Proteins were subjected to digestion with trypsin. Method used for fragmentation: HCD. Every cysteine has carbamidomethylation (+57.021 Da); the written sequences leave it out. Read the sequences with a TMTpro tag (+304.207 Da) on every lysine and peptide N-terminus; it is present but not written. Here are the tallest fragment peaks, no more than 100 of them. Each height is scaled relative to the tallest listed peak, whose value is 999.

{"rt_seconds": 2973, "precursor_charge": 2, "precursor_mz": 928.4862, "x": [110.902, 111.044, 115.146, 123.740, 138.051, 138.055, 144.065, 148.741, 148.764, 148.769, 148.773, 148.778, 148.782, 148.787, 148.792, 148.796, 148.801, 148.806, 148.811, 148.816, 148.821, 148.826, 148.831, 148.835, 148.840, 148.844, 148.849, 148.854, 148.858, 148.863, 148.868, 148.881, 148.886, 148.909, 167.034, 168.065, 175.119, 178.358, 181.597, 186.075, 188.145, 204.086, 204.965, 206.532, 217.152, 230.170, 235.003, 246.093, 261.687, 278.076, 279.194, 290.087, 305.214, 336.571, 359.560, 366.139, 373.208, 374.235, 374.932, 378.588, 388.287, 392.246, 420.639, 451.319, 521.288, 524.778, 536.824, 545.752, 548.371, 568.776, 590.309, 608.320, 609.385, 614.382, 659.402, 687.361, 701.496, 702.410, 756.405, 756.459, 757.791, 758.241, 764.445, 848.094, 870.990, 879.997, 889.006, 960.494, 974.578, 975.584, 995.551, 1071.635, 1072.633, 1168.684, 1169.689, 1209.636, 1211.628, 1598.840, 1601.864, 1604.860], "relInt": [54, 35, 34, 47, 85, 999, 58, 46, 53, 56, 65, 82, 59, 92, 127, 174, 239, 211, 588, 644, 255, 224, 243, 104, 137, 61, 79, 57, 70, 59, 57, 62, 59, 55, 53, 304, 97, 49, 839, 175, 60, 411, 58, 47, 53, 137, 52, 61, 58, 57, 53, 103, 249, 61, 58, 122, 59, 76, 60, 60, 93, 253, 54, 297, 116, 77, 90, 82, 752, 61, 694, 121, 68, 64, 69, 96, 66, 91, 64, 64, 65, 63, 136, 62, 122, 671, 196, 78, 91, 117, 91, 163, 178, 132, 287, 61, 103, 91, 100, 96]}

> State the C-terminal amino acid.
K = lysine.

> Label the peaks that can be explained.
451.319 y1 +K
548.371 y2 +P
764.445 y4 +SE
974.578 y6 +PL
1071.635 y7 +P
1168.684 y8 +P
392.246 b1 +S
521.288 b2 +E
659.402 y3-H2O
590.309 b3-H3PO4
687.361 b4-H3PO4
305.214 whole tag
1072.633 y7 M+1

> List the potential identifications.
SES[Phospho]PPPLSEPK
Estimated probability: 0.99
Runners-up: -

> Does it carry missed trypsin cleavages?
None.

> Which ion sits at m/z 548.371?
The annotation at m/z 548.371 is y2, which stands for the last 2 residues (PK), charge 1+.

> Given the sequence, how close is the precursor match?
-2.5 ppm, based on a calculated m/z of 928.4885.

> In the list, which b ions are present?
b1 and b2.